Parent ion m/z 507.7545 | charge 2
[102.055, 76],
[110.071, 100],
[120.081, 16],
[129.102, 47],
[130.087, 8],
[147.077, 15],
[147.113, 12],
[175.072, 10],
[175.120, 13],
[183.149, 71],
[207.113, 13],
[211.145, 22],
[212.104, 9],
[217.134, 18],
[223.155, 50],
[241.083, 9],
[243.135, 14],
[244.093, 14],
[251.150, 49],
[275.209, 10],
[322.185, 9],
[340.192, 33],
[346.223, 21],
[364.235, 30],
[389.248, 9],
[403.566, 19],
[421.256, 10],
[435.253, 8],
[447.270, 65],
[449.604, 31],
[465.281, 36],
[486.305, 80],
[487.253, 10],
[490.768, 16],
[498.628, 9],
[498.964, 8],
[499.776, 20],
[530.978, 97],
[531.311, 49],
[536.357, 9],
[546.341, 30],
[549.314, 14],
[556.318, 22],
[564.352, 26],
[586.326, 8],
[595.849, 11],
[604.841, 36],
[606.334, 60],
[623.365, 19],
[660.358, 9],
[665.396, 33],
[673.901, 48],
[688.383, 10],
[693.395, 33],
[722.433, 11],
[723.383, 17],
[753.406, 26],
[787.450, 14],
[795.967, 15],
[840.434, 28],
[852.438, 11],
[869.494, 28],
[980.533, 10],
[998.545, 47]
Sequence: SSSFGQVFR
Confidence: probable
Other contenders: none in contention
Formula: C45H67N13O14
Theoretical neutral mass: 1013.4930 Da
Error: +1.4 ppm
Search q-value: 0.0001
Source protein: Chorismate synthase (aroC, B2UNJ5)
Location: 2-10
Taxon: Akkermansia muciniphila
Observed mass: 1013.494 Da
Stretches of unproven order: none
Peak assignments: imm F (120.081); a2 (147.077); b2 (175.072); y1 (175.120); b3-H2O (244.093); y2 (322.185); y3 (421.256); y4 (549.314); y5 (606.334); y6 (753.406); y7 (840.434)
Probable co-eluting peptide: HIITVEEPIEFVHPNKK, 4+, precursor 508.28. Ions: y1 (147.113); b2 (251.150); y2 (275.209); b3 (364.235); y3 (389.248); b4 (465.281); y4 (486.305); b5 (564.352); y5 (623.365); b6 (693.395); y6 (722.433); y7 (869.494); y8 (998.545)

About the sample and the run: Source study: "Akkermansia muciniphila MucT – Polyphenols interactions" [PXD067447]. The sample was prepared from Akkermansia muciniphila ATCC BAA-835. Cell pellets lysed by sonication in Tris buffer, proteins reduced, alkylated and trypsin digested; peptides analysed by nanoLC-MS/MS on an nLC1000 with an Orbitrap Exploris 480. Sample details: strain: MucT (ATCC BAA-835); material: cells; medium: basal medium; treatment: vehicle control; time: 21 h. The peptides come from proteins digested with trypsin. Fragmentation: HCD; instrument: Orbitrap Exploris 480.